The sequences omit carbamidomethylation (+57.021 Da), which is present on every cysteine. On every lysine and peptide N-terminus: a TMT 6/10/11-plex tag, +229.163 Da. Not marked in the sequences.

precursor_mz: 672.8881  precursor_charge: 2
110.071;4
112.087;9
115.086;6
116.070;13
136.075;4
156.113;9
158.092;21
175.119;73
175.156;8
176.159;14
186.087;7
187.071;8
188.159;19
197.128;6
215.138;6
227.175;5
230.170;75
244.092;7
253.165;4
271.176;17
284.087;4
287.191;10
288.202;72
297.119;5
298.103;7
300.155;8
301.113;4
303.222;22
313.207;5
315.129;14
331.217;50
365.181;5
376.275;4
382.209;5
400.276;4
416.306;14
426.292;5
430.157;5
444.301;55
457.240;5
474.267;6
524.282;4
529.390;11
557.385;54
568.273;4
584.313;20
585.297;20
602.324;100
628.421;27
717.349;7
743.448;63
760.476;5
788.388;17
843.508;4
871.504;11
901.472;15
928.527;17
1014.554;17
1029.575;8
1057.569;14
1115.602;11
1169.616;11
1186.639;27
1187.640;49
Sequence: TLLADQGEIR, probability 0.99
Modified residues: only the fixed ones
Formula: C55[13C]4H102N15[15N]O19
Calculated mass: 1343.7612 Da
Share of listed intensity explained: 78%
Bond coverage: 9 of 9
Source protein: Metastasis-associated protein MTA2 (MTA2, O94776)
Protein positions: 139-148
Protein's organism: Homo sapiens
Neutral mass: 1343.762 Da
Residues whose order the peaks leave open: none
Annotation: R-NH3 immonium (112.087) | y1-NH3 (158.092) | y1 (175.119) | int QG (186.087) | int AD (187.071) | int LL (227.175) | tag ion (230.170) | int DQ (244.092) | y2-NH3 (271.176) | y2 (288.202) | int LAD (300.155) | int DQG (301.113) | a1 (303.222) | int ADQ (315.129) | b1 (331.217) | a2 (416.306) | b2-H2O (426.292) | int DQGE (430.157) | b2 (444.301) | y4-NH3 (457.240) | y4 (474.267) | a3 (529.390) | b3 (557.385) | y5-H2O (584.313) | y5-NH3 (585.297) | y5 (602.324) | b4 (628.421) | y6 (717.349) | b5 (743.448) | y7 (788.388) | a6 (843.508) | b6 (871.504) | y8 (901.472) | b7 (928.527) | y9 (1014.554) | a8 (1029.575) | b8 (1057.569)

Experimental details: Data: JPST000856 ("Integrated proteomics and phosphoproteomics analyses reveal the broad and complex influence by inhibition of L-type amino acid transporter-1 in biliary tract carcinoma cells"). Source species: Homo sapiens. Recorded for this sample: strain: KKU-213; material: biliary tract cancer cells; extract: whole proteome. The sample was digested using trypsin. The instrument in this experiment was Q Exactive.